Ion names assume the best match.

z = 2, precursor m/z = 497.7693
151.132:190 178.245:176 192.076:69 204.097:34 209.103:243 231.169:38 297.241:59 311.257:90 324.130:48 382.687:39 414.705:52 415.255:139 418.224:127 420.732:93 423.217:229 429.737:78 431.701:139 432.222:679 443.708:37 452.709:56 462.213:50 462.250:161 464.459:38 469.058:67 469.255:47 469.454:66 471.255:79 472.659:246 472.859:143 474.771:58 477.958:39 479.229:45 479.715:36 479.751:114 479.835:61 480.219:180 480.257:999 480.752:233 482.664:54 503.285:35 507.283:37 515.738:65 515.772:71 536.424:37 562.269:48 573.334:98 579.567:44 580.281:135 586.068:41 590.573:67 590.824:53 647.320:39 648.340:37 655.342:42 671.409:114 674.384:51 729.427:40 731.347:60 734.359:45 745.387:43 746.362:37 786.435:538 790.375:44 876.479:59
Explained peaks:
mz,ion
231.169,y2
415.255,y4
671.409,y6
786.435,y7
462.250,y8++
209.103,b2
324.130,b3
580.281,b5
382.687,b7++
432.222,b8++
562.269,b5-H2O
746.362,b7-H2O
423.217,b8-H2O++
Interpretation: AHDKQPSVL
How sure: almost certain
Modifications: none; Elemental formula: C43H71N13O14; Explained intensity: 34%; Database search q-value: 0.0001; Order taken from the database: K4-Q5, P6-S7

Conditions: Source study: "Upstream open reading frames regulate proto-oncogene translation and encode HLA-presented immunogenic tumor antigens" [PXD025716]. The origin of the sample is Homo sapiens. Sample details: material: CD34-enriched hematopoietic progenitor cells from mobilized blood; clinical group: benign (no hematological malignancy); extract: HLA class I peptides (W6/32 immunoaffinity); method: nano-LC-MS/MS, Orbitrap Fusion Lumos, CID, positive. No protease was used to prepare these peptides. Dissociation method: CID.